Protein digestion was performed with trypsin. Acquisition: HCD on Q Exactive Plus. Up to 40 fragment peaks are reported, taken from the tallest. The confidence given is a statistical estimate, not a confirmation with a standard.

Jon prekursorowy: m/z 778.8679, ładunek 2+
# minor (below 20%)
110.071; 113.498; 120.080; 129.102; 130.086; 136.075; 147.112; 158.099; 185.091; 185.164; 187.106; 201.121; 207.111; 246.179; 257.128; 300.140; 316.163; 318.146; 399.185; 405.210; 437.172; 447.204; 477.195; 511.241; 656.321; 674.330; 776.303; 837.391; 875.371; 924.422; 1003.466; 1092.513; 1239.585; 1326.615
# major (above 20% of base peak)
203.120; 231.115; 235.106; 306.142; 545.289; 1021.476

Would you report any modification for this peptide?
No.

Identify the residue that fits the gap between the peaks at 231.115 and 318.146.
The observed gap, 87.031, agrees with the residue mass of serine (S), 87.032.

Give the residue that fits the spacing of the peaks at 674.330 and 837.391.
The residue mass of tyrosine (Y) is 163.063, which matches the gap of 163.061.

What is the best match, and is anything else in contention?
MVSFAPSYEPSDVK [99%]

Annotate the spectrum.
147.112	y1
246.179	y2
545.289	y5
674.330	y6
837.391	y7
924.422	y8
1021.476	y9
511.241	y9++
1092.513	y10
1239.585	y11
1326.615	y12
231.115	b2
318.146	b3
129.102	y1-H2O
130.086	y1-NH3
656.321	y6-H2O
1003.466	y9-H2O
447.204	b4-H2O
203.120	a2
185.091	internal-PS
187.106	internal-VS
207.111	internal-SF-CO
235.106	internal-SF
306.142	internal-SFA
316.163	internal-FAP
399.185	internal-PSDV
405.210	internal-VSFA
477.195	internal-PSYE
120.080	imm(F)
136.075	imm(Y)

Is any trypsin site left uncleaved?
Missed sites: 0.

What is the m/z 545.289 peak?
At m/z 545.289 the ion is y5, which denotes the last 5 residues (PSDVK), charge 1+.

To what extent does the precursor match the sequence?
We calculate m/z 778.8687, so the error is -1.0 ppm.

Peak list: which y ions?
y1, y2, y5, y6, y7, y8, y9, y10, y11 and y12.